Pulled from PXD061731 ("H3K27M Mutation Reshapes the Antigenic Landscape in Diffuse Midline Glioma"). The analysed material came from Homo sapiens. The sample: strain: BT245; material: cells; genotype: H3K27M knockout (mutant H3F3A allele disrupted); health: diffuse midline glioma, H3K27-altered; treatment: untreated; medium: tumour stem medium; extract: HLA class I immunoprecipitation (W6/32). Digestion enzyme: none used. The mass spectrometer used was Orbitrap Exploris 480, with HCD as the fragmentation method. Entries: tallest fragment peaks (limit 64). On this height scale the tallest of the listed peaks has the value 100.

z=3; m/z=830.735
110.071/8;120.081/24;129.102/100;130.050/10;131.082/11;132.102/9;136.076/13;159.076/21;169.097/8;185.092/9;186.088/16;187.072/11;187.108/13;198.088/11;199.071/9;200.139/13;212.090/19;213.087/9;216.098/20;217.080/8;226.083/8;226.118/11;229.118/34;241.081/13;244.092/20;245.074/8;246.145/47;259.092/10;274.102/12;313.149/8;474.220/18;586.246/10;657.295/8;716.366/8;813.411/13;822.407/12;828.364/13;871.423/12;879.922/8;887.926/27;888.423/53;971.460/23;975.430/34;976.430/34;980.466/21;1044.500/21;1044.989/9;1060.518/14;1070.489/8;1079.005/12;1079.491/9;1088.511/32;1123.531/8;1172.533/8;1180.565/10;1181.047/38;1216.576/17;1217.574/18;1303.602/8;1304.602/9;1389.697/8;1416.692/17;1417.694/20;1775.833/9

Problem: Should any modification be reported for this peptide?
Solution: None.

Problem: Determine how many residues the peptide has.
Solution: It contains 22 residues.

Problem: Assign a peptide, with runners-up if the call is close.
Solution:
* NEEQRNGFIQSLKDDPSQSANL (confidence 0.99)

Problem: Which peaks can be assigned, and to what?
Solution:
m/z 120.081: F immonium
m/z 132.102: y1
m/z 216.098: a2
m/z 226.083: b2-H2O
m/z 229.118: y2-NH3
m/z 244.092: b2
m/z 246.145: y2
m/z 313.149: internal PSQ
m/z 657.295: b5
m/z 716.366: y7
m/z 828.364: b7
m/z 887.926: b15++
m/z 888.423: b15++ M+1
m/z 971.460: b17-NH3++
m/z 975.430: b8
m/z 976.430: b8 M+1
m/z 1060.518: a9
m/z 1070.489: b9-H2O
m/z 1079.005: b19-NH3++
m/z 1088.511: b9
m/z 1216.576: b10
m/z 1217.574: b10 M+1
m/z 1303.602: b11
m/z 1304.602: b11 M+1
m/z 1416.692: b12
m/z 1417.694: b12 M+1

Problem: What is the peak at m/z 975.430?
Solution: For m/z 975.430, the assignment is b8: the first 8 residues (NEEQRNGF), charge 1+.

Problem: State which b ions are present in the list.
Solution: b2, b5, b7, b8, b9, b10, b11, b12 and b15.

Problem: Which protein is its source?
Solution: Immunoglobulin G-binding protein A (spa, P38507, Staphylococcus aureus), residues 176 to 197.